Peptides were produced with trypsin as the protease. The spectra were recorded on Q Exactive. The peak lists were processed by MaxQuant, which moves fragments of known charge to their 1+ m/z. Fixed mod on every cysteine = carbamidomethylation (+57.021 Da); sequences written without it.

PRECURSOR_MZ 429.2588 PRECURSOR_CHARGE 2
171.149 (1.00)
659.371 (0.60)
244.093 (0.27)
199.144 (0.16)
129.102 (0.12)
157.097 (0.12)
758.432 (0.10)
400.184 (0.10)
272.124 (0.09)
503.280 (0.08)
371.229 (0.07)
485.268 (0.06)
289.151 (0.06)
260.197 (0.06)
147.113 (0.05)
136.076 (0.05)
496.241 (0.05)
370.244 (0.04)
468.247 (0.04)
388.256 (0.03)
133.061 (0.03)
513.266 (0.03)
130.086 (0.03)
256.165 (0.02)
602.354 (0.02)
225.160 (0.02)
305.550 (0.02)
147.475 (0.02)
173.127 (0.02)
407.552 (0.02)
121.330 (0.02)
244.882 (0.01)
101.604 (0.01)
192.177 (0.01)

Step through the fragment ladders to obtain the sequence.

Precursor at m/z 429.2588 and 2+, hence neutral mass 856.503 Da.

From a start of water plus a proton (19.018), the y ions read from the C-terminal end:
y1 147.113: +128.095 = K
y2 260.197: +113.084 = L/I
y3 388.256: +128.059 = Q
y4 503.280: +115.024 = D
y5 602.354: +99.074 = V
y6 659.371: +57.017 = G
y7 758.432: +99.061 = V
Taking the last y ion from MH+ leaves 99.08 = V

Reading the b ions from the N-terminus, with a proton (1.007) as the start:
b2 199.144: +198.137 = a gap consistent with V + V
b3 256.165: +57.021 = G

The sequence assigned to this spectrum is VVGVDQIK, and its computed mass is 856.502 Da. Telling L from I takes more than these masses.

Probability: 99%
Peaks accounted for: y1-H2O at 129.10, y1-NH3 at 130.09, y1 at 147.11, int VG at 157.10, a2 at 171.15, b2 at 199.14, int DQ at 244.09, b3 at 256.17, y2 at 260.20, int GVD at 272.12, y3-H2O at 370.24, y3-NH3 at 371.23, y3 at 388.26, int GVDQ at 400.18, y4-H2O at 485.27, y4 at 503.28, y5 at 602.35, y6 at 659.37, y7 at 758.43